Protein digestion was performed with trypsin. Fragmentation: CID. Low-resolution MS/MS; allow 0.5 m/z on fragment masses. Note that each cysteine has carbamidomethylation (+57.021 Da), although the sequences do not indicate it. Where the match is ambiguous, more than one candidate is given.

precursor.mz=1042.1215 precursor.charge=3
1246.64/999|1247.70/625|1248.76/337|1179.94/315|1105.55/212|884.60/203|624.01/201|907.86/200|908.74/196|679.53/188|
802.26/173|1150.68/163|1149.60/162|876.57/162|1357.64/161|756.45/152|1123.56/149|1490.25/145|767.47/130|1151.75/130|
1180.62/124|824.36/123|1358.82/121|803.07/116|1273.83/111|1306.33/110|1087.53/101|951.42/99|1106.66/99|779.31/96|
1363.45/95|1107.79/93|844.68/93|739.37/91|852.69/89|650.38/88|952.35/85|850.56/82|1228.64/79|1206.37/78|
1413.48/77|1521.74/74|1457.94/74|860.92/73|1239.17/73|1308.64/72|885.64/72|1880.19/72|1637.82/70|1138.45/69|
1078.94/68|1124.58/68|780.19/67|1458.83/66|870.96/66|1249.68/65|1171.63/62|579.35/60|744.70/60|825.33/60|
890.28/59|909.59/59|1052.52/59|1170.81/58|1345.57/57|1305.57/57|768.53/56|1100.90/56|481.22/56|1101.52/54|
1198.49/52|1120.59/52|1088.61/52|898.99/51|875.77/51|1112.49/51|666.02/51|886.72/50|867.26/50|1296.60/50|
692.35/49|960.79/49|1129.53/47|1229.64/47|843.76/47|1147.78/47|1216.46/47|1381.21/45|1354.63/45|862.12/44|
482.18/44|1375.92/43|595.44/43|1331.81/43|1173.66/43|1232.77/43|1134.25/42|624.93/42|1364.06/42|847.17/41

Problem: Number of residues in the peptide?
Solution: It has 30 residues.

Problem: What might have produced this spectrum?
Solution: SAAAVDDHGPTTPHMDM(ox)QPPTTAEASTEDK 95%

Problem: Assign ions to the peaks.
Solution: 1246.64 y12, 1247.70 y12 M+1, 1179.94 y22++, 1105.55 b12-H2O, 884.60 y16++, 624.01 y12++, 679.53 b14++, 802.26 b16++, 1149.60 y11, 1357.64 b14, 1123.56 b12, 767.47 b8, 824.36 b9, 1358.82 b14 M+1, 1273.83 b25++, 1087.53 b21++, 951.42 y9, 1106.66 b12-H2O M+1, 779.31 y7, 1363.45 y25++, 739.37 a8, 650.38 y6, 850.56 y8, 1228.64 y12-H2O, 1521.74 y14, 1124.58 b12 M+1, 579.35 y5, 825.33 b9 M+1, 1052.52 y10, 1305.57 y24++, 768.53 b8 M+1, 1173.66 b23++

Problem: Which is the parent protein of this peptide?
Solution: Restriction endonuclease type I HsdR N-terminal domain-containing protein (Bd2673, Q6MJU5, Bdellovibrio bacteriovorus), residues 273 to 302.

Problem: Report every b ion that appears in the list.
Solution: b8, b9, b12, b14, b16, b21, b23 and b25.

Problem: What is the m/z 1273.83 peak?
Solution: m/z 1273.83 represents b25++, namely the first 25 residues (SAAAVDDHGPTTPHMDMQPPTTAEA), charge 2+.